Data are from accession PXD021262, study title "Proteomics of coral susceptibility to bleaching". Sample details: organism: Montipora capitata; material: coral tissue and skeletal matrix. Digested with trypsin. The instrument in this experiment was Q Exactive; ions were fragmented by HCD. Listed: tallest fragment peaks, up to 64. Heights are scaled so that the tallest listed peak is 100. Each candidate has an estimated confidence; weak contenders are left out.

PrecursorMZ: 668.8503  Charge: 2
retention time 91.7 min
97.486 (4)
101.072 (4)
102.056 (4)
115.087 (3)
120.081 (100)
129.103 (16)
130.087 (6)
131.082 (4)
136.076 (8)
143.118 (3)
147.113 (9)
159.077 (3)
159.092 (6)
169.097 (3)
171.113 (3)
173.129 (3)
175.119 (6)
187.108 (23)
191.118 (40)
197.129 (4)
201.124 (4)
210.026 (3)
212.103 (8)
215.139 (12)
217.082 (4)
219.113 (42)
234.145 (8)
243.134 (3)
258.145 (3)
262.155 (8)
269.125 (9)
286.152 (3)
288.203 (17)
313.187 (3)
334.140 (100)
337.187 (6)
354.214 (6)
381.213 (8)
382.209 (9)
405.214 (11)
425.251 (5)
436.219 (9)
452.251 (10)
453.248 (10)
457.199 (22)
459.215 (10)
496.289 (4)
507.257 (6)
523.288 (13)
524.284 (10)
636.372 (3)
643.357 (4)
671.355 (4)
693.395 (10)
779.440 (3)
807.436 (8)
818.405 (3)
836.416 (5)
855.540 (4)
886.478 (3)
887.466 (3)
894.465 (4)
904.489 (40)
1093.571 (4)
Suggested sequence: FADVPNGLAAFSK - high
Modified residues: none | Calculated monoisotopic mass: 1335.6823 Da | Mass error: +2.8 ppm | Matched intensity: 67% | Cleavages seen: 11 of 12 | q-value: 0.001 | Neutral mass: 1335.686 Da | Residues whose order the peaks leave open: F1-A2
Fragment ions:
imm(F)	120.081
y1-H2O	129.103
y1-NH3	130.087
int(GL-CO)	143.118
y1	147.113
int(GL)	171.113
a2	191.118
int(VP)	197.129
int(PN)	212.103
b2	219.113
y2	234.145
int(PNG)	269.125
int(GLAA)	313.187
b3	334.140
y3	381.213
int(PNGL)	382.209
y4	452.251
int(PNGLA)	453.248
y5	523.288
int(PNGLAA)	524.284
y6	636.372
y7	693.395
y8	807.436
y9-H2O	886.478
y9-NH3	887.466
y9	904.489